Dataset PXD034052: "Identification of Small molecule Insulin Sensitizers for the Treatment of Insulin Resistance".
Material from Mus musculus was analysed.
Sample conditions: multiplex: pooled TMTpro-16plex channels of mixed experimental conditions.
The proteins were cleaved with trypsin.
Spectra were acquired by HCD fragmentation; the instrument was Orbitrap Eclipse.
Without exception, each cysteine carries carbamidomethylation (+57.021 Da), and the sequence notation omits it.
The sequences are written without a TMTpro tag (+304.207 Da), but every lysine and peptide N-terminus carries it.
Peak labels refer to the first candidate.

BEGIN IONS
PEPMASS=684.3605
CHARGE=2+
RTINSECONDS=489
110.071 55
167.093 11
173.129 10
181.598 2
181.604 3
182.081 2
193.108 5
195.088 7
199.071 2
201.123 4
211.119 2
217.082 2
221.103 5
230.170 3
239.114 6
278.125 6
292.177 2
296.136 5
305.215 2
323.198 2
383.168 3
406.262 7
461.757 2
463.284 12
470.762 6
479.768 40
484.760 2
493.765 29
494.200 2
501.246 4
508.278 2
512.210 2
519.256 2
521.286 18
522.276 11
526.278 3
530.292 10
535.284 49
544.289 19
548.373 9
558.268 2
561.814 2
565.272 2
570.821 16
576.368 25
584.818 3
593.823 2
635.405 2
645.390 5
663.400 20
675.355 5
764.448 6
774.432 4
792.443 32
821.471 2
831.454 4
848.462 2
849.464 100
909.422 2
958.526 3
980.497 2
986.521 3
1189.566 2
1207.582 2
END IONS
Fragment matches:
* 849.464 = b6
* 110.071 = immonium H
* 535.284 = b8-H2O^2+
* 792.443 = b5
* 493.765 = b7^2+
* 576.368 = b3
* 663.400 = b4
* 544.289 = b8^2+
* 463.284 = b2
* 167.093 = internal GH-CO
* 173.129 = internal IS-CO
* 548.373 = a3
* 195.088 = internal GH
* 406.262 = b1
* 764.448 = a5
* 278.125 = internal GHT-H2O
* 239.114 = internal HT
* 645.390 = b4-H2O
* 675.355 = precursor-H2O^2+
* 221.103 = internal HT-H2O
* 296.136 = internal GHT
* 774.432 = b5-H2O
* 831.454 = b6-H2O
* 201.123 = internal IS
* 501.246 = y4-H2O
* 584.818 = b9-H2O^2+
* 986.521 = b7
* 958.526 = a7
* 593.823 = b9^2+
* 305.215 = cleaved tag
* 635.405 = a4
* 821.471 = a6
* 199.071 = internal SE-H2O
* 558.268 = y5-H2O
* 217.082 = internal SE
* 519.256 = y4
* 182.081 = y1
* 484.760 = b7-H2O^2+
* 211.119 = internal HT-CO
Leading candidate: TGISEGHTVY (prob. 99%)
Molecular formula: C54[13C]7H95N13[15N]2O20
Cleavages seen: 9 of 9
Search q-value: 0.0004
Taxon: Mus musculus
Measured neutral mass: 1366.706 Da